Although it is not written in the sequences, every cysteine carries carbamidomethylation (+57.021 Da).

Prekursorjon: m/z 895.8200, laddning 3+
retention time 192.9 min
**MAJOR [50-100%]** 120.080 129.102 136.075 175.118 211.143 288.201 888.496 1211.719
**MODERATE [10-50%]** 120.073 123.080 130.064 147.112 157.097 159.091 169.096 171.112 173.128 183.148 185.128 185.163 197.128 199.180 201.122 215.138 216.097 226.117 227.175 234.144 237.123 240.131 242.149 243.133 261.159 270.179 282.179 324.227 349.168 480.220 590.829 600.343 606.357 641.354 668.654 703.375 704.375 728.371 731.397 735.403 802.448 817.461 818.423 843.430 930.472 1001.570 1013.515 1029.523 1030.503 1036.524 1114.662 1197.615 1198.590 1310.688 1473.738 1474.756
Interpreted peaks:
* 147.112 = y1
* 234.144 = y2
* 349.168 = y3
* 704.375 = y6
* 817.461 = y7
* 888.496 = y8
* 1001.570 = y9
* 1114.662 = y10
* 1211.719 = y11
* 606.357 = y11(2+)
* 843.430 = b7
* 1029.523 = b8
* 1197.615 = b10
* 1310.688 = b11
* 1473.738 = b12
* 129.102 = y1-18
* 728.371 = b12-18(2+)
* 237.123 = a2
* 282.179 = int. PAL
* 324.227 = int. PLI
* 136.075 = imm(Y)
* 159.091 = imm(W)
Call: TYSLLHQWPALYPLIALELLDSK selected as M+1
Chance of being right: 90%
Formula: C129H198N28O34 | Source protein: Phosphatidylinositol 4-phosphate 3-kinase C2 domain-containing subunit alpha (PIK3C2A, O00443) | Residues: 927-949 | Order taken from the database: T1-Q7, P9-A10, E18-L20

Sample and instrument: Organism: Homo sapiens. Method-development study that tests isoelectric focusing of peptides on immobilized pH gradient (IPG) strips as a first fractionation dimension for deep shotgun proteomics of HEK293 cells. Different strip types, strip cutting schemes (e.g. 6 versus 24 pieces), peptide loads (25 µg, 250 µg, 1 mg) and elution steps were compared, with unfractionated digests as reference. Sample conditions: run type: fraction series; strain: HEK293; material: cells; dose: 1 mg peptide; fraction: 03. The protein sample was treated with trypsin for digestion. For these spectra the fragmentation method was HCD.